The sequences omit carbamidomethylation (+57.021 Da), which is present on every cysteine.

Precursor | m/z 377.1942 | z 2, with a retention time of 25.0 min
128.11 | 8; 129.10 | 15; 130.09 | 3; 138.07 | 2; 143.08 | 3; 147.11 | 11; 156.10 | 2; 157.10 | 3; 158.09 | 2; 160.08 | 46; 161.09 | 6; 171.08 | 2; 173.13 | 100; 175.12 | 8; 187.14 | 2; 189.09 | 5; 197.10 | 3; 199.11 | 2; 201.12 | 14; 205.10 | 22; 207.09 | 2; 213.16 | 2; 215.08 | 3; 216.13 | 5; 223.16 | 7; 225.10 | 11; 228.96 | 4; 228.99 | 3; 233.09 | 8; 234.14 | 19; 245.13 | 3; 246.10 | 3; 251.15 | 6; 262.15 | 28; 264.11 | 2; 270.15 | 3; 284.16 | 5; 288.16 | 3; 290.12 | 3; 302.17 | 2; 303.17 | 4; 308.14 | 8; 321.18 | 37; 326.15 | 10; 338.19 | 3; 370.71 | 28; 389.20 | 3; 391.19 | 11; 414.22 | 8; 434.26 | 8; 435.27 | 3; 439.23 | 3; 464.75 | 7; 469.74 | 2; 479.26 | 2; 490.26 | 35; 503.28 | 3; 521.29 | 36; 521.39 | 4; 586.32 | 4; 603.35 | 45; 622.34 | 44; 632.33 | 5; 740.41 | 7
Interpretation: MTSLSSK (prob. 99%)
Elemental formula: C30H56N8O12S
Monoisotopic mass: 752.3738 Da
Precursor error: +0.0 ppm
Backbone bonds with an ion: 6 of 6
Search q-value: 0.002
Termini: one end was not made by the enzyme
Order taken from the database: none
Assigned peaks:
y1-18: 129.10
y1-17: 130.09
y1: 147.11
a2: 205.10
b2-18: 215.08
y2-18: 216.13
b2: 233.09
y2: 234.14
int(SLS-18): 270.15
int(TSL-18): 284.16
int(SLS): 288.16
int(TSL): 302.17
y3-18: 303.17
y3: 321.18
int(TSLS): 389.20
y4: 434.26
y5-18: 503.28
y5: 521.29
y6: 622.34

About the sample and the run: Conditions of this sample: organism: Metallosphaera javensis; material: whole cells; treatment: none (host monoculture). Proteins were subjected to digestion with trypsin. Fragmentation was carried out by HCD, with Orbitrap Exploris 480 as the instrument.